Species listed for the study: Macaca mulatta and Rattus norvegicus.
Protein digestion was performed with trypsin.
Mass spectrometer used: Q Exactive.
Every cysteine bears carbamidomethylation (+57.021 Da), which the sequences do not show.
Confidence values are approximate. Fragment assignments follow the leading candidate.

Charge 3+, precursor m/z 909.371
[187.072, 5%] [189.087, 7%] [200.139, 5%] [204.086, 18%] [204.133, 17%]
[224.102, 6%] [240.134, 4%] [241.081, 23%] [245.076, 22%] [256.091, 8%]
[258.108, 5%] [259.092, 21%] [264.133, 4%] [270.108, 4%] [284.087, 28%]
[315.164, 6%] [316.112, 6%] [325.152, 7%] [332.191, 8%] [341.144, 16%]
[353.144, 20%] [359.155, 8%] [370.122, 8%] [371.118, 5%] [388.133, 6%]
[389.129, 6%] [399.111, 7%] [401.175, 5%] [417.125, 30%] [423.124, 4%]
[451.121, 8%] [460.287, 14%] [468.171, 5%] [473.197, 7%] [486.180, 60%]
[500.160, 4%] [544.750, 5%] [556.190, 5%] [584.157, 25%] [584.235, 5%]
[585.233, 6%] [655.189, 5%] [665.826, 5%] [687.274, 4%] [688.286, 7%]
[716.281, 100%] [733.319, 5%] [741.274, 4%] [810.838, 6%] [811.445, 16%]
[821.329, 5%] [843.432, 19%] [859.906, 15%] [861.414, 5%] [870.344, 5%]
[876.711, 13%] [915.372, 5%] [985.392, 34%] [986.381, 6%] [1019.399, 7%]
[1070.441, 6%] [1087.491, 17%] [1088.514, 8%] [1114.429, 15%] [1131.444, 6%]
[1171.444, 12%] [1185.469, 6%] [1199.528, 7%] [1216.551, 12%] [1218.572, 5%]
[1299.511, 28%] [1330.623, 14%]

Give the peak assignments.
y(2) = 204.133, internal PGD = 270.108, y(3)-NH3 = 315.164, internal EGE = 316.112, y(3) = 332.191, internal GEPG = 341.144, b(3) = 401.175, y(4) = 460.287, y(10)-H2O++ = 584.235, a(6) = 688.286, b(6) = 716.281, y(8)-H3PO4 = 843.432, b(8) = 870.344, precursor-H3PO4+++ = 876.711, b(9) = 985.392, y(9) = 1070.441, y(10)-H3PO4 = 1087.491, b(10) = 1114.429, b(11) = 1171.444, y(10) = 1185.469, y(11)-H3PO4 = 1216.551, b(12) = 1299.511

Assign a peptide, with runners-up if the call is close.
REDEGEPGDEGQLEDEGS[+79.9663]QEKQGK [near certain]